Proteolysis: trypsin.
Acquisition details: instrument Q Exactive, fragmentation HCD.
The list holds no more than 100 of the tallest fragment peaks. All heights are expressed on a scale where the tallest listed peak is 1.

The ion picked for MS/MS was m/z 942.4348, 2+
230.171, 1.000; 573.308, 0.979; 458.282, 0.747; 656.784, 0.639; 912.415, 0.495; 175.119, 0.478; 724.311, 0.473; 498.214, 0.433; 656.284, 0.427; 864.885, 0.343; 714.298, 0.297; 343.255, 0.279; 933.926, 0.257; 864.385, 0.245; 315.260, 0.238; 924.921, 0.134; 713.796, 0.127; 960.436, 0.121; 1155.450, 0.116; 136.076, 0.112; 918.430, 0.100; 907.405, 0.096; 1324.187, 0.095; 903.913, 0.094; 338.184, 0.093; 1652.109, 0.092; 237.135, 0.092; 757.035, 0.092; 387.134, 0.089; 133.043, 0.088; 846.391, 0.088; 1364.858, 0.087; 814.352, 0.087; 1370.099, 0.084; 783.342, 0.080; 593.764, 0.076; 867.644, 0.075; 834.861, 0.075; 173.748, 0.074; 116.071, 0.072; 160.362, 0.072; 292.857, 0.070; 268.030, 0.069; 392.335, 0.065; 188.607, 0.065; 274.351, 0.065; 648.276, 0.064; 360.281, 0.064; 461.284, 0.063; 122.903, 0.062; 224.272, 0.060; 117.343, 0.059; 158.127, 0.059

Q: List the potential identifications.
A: (tmt)-LDDSSC(cam)PRPEC(cam)YR (99%)

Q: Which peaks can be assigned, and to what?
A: {"y1+": 175.119, "y2+": 338.184, "y3+": 498.214, "y5+": 724.311, "y10++": 656.284, "y11++": 713.796, "b1+": 343.255, "b2+": 458.282, "b3+": 573.308, "b6+": 907.405, "y7-NH3+": 960.436, "a1+": 315.260, "prec-NH3++": 933.926, "internal PEC(cam)": 387.134, "imm(C(cam))": 133.043, "imm(Y)": 136.076, "cleaved tag": 230.171, "y10++ iso1": 656.784}

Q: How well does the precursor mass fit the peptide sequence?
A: The computed m/z is 942.4325; the error is therefore +2.4 ppm.

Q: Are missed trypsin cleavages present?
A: Count: 0.